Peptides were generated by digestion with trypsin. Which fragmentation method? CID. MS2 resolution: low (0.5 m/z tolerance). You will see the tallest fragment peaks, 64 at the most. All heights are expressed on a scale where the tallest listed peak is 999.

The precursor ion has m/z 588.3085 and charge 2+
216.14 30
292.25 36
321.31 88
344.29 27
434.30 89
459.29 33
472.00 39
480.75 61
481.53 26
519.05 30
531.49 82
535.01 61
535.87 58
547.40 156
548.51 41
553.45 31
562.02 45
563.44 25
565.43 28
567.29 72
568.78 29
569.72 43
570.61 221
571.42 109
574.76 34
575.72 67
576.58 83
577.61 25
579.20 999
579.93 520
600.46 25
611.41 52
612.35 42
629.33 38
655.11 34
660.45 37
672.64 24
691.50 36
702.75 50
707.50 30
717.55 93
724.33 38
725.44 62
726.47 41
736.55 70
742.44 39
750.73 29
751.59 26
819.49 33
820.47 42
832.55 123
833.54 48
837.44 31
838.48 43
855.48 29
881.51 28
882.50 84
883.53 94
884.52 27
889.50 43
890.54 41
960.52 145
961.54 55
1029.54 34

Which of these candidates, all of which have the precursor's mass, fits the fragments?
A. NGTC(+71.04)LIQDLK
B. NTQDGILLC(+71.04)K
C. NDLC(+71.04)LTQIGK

The answer is NTQDGILLC(+71.04)K, option B. Tally of matched b and y ions: 2 for A, 16 for B and 3 for C.

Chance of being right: 90%
Peak assignments: {"216.14": "b(2)", "321.31": "y(2)", "344.29": "b(3)", "434.30": "y(3)", "459.29": "b(4)", "531.49": "y(9)^2+", "547.40": "y(4)", "548.51": "y(4) isotope", "579.20": "parent-H2O^2+", "611.41": "b(6)-H2O", "629.33": "b(6)", "660.45": "y(5)", "717.55": "y(6)", "725.44": "b(7)-NH3", "742.44": "b(7)", "832.55": "y(7)", "833.54": "y(7) isotope", "837.44": "b(8)-H2O", "838.48": "b(8)-NH3", "855.48": "b(8)", "960.52": "y(8)", "961.54": "y(8) isotope", "1029.54": "b(9)"}